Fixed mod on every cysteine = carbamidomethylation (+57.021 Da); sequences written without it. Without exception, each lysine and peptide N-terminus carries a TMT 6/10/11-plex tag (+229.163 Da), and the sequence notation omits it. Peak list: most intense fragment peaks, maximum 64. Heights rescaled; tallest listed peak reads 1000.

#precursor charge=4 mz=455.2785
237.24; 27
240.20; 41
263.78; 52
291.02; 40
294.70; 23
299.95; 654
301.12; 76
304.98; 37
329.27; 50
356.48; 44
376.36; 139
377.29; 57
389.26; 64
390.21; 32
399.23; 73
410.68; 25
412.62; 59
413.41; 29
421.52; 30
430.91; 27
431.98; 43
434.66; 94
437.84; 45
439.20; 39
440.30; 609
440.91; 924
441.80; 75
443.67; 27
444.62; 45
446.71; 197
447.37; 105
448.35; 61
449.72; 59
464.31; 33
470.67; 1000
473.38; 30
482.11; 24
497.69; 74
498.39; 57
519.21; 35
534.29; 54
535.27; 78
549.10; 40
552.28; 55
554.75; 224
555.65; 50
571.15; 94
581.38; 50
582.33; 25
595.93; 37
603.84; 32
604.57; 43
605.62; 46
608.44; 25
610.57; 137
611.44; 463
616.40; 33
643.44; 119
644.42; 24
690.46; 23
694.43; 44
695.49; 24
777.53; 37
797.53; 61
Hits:
1. RPDIIDPAILRPGR (confidence 80%)
2. RPDILDPALLRPGR (confidence 10%)
3. RPDLIDPALLRPGR (confidence 10%)
Fragment assignments under the best match: 470.67 = b6(2+); 299.95 = b3(2+) or y5(2+); 440.30 = y8(2+); 554.75 = y10(2+) or b8(2+); 610.57 = b9(2+) or y11(2+); 329.27 = y3

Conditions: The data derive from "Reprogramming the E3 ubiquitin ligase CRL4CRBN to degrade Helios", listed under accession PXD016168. Sample origin: Homo sapiens. The sample: run type: fraction series; strain: Jurkat; material: cells; health: T-cell acute lymphoblastic leukemia cell line; time: 4 hours; tmt channels: vehicle (DMSO) x3, ALV1 1 µM, ALV2 1 µM; fraction: 22. Proteins were proteolysed with trypsin. Which instrument and fragmentation? Orbitrap Fusion Lumos and CID. Fragments were measured at unit resolution, so match them within 0.5 m/z.